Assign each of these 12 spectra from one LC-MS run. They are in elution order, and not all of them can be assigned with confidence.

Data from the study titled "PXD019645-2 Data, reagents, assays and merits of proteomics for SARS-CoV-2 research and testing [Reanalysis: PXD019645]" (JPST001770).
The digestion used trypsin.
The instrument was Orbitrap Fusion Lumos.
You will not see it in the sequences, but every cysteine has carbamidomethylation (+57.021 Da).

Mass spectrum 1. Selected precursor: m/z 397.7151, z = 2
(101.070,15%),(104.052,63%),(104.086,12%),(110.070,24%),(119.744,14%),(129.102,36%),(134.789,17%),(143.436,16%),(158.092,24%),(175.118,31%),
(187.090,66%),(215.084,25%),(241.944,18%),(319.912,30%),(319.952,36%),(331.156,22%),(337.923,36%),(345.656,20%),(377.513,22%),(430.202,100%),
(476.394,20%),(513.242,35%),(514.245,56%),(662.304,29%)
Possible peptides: no peptide assigned
Precursor neutral mass: 793.416 Da

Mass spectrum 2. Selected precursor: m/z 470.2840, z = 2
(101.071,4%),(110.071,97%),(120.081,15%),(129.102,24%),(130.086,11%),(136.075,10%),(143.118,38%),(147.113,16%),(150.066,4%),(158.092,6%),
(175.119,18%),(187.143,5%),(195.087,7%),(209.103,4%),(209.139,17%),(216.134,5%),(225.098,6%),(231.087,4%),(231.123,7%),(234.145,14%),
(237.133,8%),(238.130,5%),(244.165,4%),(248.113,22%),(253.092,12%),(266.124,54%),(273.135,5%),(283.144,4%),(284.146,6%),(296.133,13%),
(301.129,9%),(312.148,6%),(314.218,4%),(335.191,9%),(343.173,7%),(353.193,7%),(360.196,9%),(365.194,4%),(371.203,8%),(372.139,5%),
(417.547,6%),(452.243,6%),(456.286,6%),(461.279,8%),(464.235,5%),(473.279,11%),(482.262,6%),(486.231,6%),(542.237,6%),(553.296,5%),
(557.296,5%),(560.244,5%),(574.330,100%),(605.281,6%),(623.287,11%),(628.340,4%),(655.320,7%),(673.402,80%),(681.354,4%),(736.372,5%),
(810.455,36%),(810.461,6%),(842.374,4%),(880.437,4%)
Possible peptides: unassigned
Precursor neutral mass: 938.553 Da
Part of the spectrum fits: TGHYTLIHDHSK, 3+, precursor 470.24. Ions: y1+ = 147.11 | y2+ = 234.15 | b3+ = 296.13 | y3+ = 371.20 | y4+ = 486.23 | b5+ = 560.24 | y5+ = 623.29 | y6+ = 736.37

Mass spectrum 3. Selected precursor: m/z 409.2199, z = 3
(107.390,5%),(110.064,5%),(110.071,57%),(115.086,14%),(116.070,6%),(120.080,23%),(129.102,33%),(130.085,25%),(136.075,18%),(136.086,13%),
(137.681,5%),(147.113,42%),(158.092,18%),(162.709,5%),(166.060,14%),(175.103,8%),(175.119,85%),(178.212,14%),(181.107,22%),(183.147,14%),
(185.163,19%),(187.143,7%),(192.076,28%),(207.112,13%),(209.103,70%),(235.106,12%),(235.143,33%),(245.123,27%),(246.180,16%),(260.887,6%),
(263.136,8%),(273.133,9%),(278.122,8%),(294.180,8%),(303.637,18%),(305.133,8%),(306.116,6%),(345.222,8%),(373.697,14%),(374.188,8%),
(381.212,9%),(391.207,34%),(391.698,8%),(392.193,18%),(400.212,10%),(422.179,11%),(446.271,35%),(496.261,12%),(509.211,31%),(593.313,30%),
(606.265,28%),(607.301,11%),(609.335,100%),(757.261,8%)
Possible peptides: not identified
Precursor neutral mass: 1224.638 Da

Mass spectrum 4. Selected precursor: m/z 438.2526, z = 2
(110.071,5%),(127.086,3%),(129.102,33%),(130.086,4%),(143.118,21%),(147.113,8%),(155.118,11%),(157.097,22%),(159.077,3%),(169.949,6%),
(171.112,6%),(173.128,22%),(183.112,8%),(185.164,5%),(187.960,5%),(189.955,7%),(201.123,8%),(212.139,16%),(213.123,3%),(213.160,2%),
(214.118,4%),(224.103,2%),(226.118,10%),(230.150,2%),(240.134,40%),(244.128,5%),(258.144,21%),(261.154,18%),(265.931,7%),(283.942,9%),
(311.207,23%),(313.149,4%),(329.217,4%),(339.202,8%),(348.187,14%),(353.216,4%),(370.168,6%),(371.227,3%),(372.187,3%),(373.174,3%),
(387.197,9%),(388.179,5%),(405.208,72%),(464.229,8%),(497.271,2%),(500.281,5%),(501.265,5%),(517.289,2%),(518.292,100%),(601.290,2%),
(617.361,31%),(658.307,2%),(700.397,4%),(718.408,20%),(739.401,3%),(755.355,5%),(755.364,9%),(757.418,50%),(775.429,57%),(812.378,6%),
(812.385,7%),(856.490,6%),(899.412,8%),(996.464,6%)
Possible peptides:
1. EKFIPNK, probability 60%
2. something else, probability 40%
Precursor neutral mass: 874.491 Da
Peaks accounted for:
(110.071,5%) [unknown],(127.086,3%) [unknown],(129.102,33%) [y1-H2O+],(130.086,4%) [y1-NH3+],(143.118,21%) [unknown],(147.113,8%) [y1+],(155.118,11%) [unknown],(157.097,22%) [unknown],(159.077,3%) [unknown],(169.949,6%) [unknown],
(171.112,6%) [unknown],(173.128,22%) [unknown],(183.112,8%) [unknown],(185.164,5%) [unknown],(187.960,5%) [unknown],(189.955,7%) [unknown],(201.123,8%) [unknown],(212.139,16%) [unknown],(213.123,3%) [unknown],(213.160,2%) [unknown],
(214.118,4%) [unknown],(224.103,2%) [unknown],(226.118,10%) [unknown],(230.150,2%) [a2+],(240.134,40%) [b2-H2O+],(244.128,5%) [y2-NH3+],(258.144,21%) [b2+],(261.154,18%) [y2+],(265.931,7%) [unknown],(283.942,9%) [unknown],
(311.207,23%) [unknown],(313.149,4%) [unknown],(329.217,4%) [unknown],(339.202,8%) [unknown],(348.187,14%) [unknown],(353.216,4%) [unknown],(370.168,6%) [unknown],(371.227,3%) [unknown],(372.187,3%) [unknown],(373.174,3%) [unknown],
(387.197,9%) [b3-H2O+],(388.179,5%) [b3-NH3+],(405.208,72%) [b3+],(464.229,8%) [unknown],(497.271,2%) [unknown],(500.281,5%) [b4-H2O+],(501.265,5%) [b4-NH3+],(517.289,2%) [unknown],(518.292,100%) [b4+],(601.290,2%) [unknown],
(617.361,31%) [unknown],(658.307,2%) [unknown],(700.397,4%) [unknown],(718.408,20%) [unknown],(739.401,3%) [unknown],(755.355,5%) [unknown],(755.364,9%) [unknown],(757.418,50%) [unknown],(775.429,57%) [unknown],(812.378,6%) [unknown],
(812.385,7%) [unknown],(856.490,6%) [unknown],(899.412,8%) [unknown],(996.464,6%) [unknown]

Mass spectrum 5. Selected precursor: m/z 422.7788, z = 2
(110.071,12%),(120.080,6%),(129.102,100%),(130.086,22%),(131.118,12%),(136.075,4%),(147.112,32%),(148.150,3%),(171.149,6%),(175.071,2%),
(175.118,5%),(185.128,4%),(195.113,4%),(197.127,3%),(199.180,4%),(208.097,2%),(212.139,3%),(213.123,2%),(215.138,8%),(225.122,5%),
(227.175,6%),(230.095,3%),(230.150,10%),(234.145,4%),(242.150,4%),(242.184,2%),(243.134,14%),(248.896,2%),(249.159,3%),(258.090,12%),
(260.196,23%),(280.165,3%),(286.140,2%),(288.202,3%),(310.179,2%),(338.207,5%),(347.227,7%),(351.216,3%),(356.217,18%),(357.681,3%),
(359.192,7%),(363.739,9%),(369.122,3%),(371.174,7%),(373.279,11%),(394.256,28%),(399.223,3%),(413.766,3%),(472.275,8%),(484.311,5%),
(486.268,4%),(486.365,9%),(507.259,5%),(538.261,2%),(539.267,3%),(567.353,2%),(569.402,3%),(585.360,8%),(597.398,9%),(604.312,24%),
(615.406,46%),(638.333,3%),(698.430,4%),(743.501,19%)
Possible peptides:
1. TKELLIK, probability 75%
2. TKEILLK, probability 15%
The I/L forms fit the peaks equally well.
Precursor neutral mass: 843.543 Da
Peaks accounted for for the first candidate:
(110.071,12%) [unknown],(120.080,6%) [unknown],(129.102,100%) [y1-H2O+],(130.086,22%) [y1-NH3+],(131.118,12%) [unknown],(136.075,4%) [unknown],(147.112,32%) [y1+],(148.150,3%) [unknown],(171.149,6%) [unknown],(175.071,2%) [unknown],
(175.118,5%) [unknown],(185.128,4%) [unknown],(195.113,4%) [unknown],(197.127,3%) [unknown],(199.180,4%) [unknown],(208.097,2%) [unknown],(212.139,3%) [b2-H2O+],(213.123,2%) [b2-NH3+],(215.138,8%) [unknown],(225.122,5%) [unknown],
(227.175,6%) [unknown],(230.095,3%) [unknown],(230.150,10%) [b2+],(234.145,4%) [unknown],(242.150,4%) [unknown],(242.184,2%) [y2-H2O+],(243.134,14%) [unknown],(248.896,2%) [unknown],(249.159,3%) [unknown],(258.090,12%) [unknown],
(260.196,23%) [y2+],(280.165,3%) [unknown],(286.140,2%) [unknown],(288.202,3%) [unknown],(310.179,2%) [unknown],(338.207,5%) [int(ELL-H2O)],(347.227,7%) [unknown],(351.216,3%) [unknown],(356.217,18%) [int(ELL)],(357.681,3%) [unknown],
(359.192,7%) [b3+],(363.739,9%) [y6-NH3++],(369.122,3%) [unknown],(371.174,7%) [unknown],(373.279,11%) [y3+],(394.256,28%) [unknown],(399.223,3%) [unknown],(413.766,3%) [precursor-H2O++],(472.275,8%) [b4+],(484.311,5%) [int(KELL)],
(486.268,4%) [unknown],(486.365,9%) [y4+],(507.259,5%) [unknown],(538.261,2%) [unknown],(539.267,3%) [unknown],(567.353,2%) [b5-H2O+],(569.402,3%) [unknown],(585.360,8%) [b5+],(597.398,9%) [y5-H2O+],(604.312,24%) [unknown],
(615.406,46%) [y5+],(638.333,3%) [unknown],(698.430,4%) [unknown],(743.501,19%) [y6+]

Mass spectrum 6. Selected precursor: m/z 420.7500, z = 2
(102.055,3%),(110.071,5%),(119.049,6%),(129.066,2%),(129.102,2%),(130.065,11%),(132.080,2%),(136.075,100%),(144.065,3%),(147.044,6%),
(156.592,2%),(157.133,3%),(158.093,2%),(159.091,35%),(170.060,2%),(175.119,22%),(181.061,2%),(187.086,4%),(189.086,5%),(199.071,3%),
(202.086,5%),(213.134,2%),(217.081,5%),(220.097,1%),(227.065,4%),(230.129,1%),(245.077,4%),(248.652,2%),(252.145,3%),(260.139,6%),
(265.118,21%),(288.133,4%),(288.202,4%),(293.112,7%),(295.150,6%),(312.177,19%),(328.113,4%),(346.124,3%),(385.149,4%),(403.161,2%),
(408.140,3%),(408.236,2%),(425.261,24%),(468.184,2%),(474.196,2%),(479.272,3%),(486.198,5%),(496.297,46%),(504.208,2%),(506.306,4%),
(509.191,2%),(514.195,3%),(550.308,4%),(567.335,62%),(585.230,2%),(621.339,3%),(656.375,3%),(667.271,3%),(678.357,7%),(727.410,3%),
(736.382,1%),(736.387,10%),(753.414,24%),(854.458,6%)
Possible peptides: none found
Precursor neutral mass: 839.485 Da
Part of the spectrum fits: YEDTWAALHR, 3+, precursor 421.20. Ions: y1+ = 175.12 | b2+ = 293.11 | y2+ = 312.18 | b3+ = 408.14 | y3+ = 425.26 | y4+ = 496.30 | b4+ = 509.19 | y5+ = 567.34 | y6+ = 753.41 | y7+ = 854.46

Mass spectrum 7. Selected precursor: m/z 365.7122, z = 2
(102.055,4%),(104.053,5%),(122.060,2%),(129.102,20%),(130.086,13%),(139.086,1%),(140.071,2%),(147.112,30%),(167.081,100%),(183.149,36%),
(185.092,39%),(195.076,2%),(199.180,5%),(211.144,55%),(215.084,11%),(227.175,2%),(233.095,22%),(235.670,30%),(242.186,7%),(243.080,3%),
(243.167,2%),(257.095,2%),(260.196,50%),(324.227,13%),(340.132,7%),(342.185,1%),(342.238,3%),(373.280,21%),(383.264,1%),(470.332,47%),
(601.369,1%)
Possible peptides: unassigned
Precursor neutral mass: 729.410 Da

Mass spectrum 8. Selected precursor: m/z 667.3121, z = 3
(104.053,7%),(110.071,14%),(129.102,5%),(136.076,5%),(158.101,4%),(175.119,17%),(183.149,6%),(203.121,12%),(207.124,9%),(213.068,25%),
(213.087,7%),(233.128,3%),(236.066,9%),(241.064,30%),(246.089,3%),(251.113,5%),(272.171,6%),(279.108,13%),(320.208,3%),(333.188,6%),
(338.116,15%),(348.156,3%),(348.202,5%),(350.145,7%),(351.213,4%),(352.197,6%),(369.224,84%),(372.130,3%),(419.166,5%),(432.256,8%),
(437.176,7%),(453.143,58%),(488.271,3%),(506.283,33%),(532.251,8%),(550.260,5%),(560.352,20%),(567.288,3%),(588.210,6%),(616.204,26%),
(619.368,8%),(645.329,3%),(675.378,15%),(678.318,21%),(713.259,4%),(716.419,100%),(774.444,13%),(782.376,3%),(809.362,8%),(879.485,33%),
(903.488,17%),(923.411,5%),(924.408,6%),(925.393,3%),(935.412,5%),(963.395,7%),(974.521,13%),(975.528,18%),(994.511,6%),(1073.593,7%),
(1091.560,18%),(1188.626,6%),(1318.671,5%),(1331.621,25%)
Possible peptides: none found
Precursor neutral mass: 1998.914 Da

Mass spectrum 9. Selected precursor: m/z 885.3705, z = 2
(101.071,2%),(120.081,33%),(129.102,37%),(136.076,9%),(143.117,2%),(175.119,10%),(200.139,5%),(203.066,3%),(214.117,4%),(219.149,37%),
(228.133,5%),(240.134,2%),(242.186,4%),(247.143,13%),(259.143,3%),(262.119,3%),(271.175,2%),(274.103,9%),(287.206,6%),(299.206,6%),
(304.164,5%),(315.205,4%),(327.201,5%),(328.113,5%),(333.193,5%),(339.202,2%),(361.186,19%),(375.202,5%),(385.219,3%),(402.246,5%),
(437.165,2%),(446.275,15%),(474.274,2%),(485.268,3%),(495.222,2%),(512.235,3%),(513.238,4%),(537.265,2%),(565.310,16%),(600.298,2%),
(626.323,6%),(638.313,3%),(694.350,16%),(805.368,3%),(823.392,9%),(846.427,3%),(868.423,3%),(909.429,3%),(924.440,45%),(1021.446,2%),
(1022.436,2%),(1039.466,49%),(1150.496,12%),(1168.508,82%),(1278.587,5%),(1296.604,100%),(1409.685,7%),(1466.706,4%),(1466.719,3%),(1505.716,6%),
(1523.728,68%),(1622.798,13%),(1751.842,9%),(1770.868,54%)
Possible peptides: none found
Precursor neutral mass: 1768.726 Da

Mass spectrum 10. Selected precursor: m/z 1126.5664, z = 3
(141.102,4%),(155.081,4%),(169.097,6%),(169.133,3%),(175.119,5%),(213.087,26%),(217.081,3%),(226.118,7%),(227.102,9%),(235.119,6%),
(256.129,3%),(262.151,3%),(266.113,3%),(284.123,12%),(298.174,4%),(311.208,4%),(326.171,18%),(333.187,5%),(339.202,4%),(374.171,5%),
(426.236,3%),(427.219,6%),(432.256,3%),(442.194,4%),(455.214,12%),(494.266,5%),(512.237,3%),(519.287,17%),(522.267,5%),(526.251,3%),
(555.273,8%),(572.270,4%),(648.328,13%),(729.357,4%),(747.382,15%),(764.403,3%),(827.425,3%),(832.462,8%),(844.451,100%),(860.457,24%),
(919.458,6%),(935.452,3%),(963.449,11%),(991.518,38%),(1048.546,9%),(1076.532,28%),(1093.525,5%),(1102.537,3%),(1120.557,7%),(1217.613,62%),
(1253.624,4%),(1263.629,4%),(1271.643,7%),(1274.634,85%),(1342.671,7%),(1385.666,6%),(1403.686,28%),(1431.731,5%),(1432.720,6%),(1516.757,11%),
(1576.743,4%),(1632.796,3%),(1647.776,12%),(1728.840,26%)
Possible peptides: unidentified
Precursor neutral mass: 3376.677 Da

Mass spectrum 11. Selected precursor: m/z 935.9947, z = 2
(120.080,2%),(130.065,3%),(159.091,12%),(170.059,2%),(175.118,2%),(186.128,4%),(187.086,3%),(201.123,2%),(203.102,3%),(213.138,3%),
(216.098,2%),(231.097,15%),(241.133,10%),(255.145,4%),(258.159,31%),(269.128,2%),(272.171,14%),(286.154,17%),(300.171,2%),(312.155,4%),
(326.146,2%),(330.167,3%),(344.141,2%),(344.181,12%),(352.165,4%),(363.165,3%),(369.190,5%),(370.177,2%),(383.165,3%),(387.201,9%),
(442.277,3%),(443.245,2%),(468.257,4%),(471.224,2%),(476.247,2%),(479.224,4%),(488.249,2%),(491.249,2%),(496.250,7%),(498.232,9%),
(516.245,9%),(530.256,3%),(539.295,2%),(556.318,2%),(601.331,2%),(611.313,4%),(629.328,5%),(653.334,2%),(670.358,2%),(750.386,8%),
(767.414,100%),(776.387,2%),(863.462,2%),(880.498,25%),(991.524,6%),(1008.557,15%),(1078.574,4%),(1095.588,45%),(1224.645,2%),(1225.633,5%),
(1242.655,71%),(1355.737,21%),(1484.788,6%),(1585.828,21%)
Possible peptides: no confident match
Precursor neutral mass: 1869.975 Da

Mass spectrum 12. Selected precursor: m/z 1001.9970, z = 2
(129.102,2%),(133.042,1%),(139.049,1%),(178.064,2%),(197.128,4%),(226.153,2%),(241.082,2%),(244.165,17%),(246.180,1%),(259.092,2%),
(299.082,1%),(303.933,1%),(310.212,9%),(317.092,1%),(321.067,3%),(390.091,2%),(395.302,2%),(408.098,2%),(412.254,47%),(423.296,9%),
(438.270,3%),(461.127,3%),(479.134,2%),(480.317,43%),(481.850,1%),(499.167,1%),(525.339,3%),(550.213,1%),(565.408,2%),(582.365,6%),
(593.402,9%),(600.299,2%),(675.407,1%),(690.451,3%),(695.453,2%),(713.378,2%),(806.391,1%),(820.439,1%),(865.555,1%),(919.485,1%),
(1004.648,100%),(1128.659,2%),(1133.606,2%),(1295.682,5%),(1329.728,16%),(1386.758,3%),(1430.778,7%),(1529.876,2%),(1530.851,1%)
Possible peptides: no reliable match
Precursor neutral mass: 2001.979 Da